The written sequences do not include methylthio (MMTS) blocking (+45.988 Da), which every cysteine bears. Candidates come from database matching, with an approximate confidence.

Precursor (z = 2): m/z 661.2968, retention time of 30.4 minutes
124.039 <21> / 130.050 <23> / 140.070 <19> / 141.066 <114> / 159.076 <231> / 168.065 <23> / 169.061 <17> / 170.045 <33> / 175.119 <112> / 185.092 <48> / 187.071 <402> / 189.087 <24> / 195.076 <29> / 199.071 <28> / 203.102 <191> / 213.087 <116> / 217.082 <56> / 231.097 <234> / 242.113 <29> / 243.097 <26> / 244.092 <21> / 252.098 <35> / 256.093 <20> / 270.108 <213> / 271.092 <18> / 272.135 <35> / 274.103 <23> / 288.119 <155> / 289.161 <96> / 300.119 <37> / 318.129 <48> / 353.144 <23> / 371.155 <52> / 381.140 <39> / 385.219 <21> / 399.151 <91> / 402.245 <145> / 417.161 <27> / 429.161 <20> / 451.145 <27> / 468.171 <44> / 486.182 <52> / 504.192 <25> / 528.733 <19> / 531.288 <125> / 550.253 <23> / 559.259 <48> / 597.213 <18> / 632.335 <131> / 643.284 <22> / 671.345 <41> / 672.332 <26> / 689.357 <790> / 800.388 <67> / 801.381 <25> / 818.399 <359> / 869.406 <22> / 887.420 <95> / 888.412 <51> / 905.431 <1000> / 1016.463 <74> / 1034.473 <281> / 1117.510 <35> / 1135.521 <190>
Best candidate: GETESEGTELNR [secure, 99%]
Modifications: none
Molecular formula: C51H84N16O25
Mass error: -0.2 ppm
Explained intensity: 88%
Bonds covered: 10 of 11
Neutral mass: 1320.579 Da
Stretches of unproven order: G1-E2
Marked peaks: y(8)+ = 905.43; y(6)+ = 689.36; b(2)+ = 187.07; y(7)+ = 818.40; y(9)+ = 1034.47; ET internal = 231.10; a(2)+ = 159.08; b(3)-H2O+ = 270.11; ET-CO internal = 203.10; y(10)+ = 1135.52; b(3)+ = 288.12; y(3)+ = 402.25; y(5)+ = 632.34; y(4)+ = 531.29; ET-H2O internal = 213.09; y(1)+ = 175.12; y(2)+ = 289.16; y(8)-H2O+ = 887.42; b(4)-H2O+ = 399.15; y(9)-H2O+ = 1016.46; y(7)-H2O+ = 800.39; ES internal = 217.08; b(5)-H2O+ = 486.18; y(8)-NH3+ = 888.41; TES internal = 318.13; y(10)-H2O++ = 559.26; y(6)-H2O+ = 671.35; TES-H2O internal = 300.12; y(2)-NH3+ = 272.14; y(10)-H2O+ = 1117.51; ES-H2O internal = 199.07; b(4)+ = 417.16; y(6)-NH3+ = 672.33; b(5)+ = 504.19; ES-CO internal = 189.09; SEG internal = 274.10; y(3)-NH3+ = 385.22; SEG-H2O internal = 256.09; b(2)-H2O+ = 169.06

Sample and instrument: The sample was prepared from Marchantia polymorpha. Proteolysis was carried out with trypsin. MS/MS on Orbitrap Exploris 480, fragmentation by HCD.